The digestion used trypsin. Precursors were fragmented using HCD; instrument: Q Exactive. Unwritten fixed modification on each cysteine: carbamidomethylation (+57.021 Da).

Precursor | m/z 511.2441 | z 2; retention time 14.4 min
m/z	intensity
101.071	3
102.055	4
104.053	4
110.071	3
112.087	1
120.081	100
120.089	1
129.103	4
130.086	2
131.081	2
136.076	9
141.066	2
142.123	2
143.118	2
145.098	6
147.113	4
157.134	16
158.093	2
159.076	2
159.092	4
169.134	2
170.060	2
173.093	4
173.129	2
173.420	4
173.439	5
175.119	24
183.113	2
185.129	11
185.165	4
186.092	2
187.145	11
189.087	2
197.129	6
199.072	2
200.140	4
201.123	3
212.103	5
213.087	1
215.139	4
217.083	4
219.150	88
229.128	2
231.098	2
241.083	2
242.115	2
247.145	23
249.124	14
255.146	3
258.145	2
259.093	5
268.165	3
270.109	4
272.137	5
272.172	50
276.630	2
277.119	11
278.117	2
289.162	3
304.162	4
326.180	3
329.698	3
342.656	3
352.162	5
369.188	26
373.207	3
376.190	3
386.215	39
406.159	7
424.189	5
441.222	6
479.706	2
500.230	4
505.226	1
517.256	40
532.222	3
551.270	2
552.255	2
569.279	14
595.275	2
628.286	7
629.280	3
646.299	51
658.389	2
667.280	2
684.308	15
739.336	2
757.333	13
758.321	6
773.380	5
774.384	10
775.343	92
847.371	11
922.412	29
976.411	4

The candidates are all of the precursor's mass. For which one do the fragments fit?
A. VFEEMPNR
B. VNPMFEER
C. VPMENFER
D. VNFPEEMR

A; VFEEMPNR. b and y ions that find a matching peak: 11 for A, 4 for B, 5 for C and 3 for D.

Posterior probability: 0.99
Ions assigned: y1 175.12 | y2 289.16 | y3 386.22 | y4 517.26 | y5 646.30 | y6 775.34 | y7 922.41 | b2 247.15 | b3 376.19 | b4 505.23 | b7 847.37 | y1-NH3 158.09 | y2-NH3 272.14 | y3-NH3 369.19 | y4-NH3 500.23 | y5-H2O 628.29 | y6-H2O 757.33 | y6-NH3 758.32 | a2 219.15 | int(PN) 212.10 | int(EE-CO) 231.10 | int(EE-H2O) 241.08 | int(FE-CO) 249.12 | int(EE) 259.09 | int(FE) 277.12 | int(FEE) 406.16 | imm(E) 102.06 | imm(M) 104.05 | imm(R-NH3) 112.09 | imm(F) 120.08